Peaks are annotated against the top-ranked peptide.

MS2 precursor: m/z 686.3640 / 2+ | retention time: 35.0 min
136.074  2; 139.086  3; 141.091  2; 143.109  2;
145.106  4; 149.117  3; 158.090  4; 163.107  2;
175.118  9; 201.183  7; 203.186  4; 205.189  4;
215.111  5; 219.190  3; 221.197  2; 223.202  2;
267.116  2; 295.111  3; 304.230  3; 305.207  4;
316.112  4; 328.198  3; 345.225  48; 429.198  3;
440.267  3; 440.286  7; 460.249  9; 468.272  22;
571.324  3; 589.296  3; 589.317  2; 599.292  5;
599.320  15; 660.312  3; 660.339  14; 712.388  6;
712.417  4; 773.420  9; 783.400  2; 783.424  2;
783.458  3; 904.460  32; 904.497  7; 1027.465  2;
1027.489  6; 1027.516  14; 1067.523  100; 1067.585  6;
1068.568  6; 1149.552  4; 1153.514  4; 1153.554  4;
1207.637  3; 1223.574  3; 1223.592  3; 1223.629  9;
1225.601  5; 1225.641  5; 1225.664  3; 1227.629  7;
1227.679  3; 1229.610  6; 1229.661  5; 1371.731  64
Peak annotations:
mz,ion
175.118,y1
345.225,y3
460.249,y4
589.296,y5
660.339,y6
773.420,y7
904.460,y8
468.272,b1
599.320,b2
712.388,b3
783.424,b4
1027.516,b6
158.090,y1-NH3
215.111,y2-NH3
328.198,y3-NH3
440.286,a1
571.324,a2
1371.731,parent
316.112,internal AED
429.198,internal IAED
136.074,immonium Y
Top candidate: [+304.2054]-YMIAEDLGR - very high
Elemental formula: C53[13C]7H98N15[15N]O18S | Error: -2.7 ppm | Bonds covered: 7 of 8 | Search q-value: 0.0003 | Source protein: Titin (TTN, A0ABI8A553) | Location: 33394-33402 | Taxon: Felis catus | Order not fixed by the main ion series: L7-G8

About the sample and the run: Source species: Felis catus. Protein cleavage by trypsin. Run on TripleTOF 5600.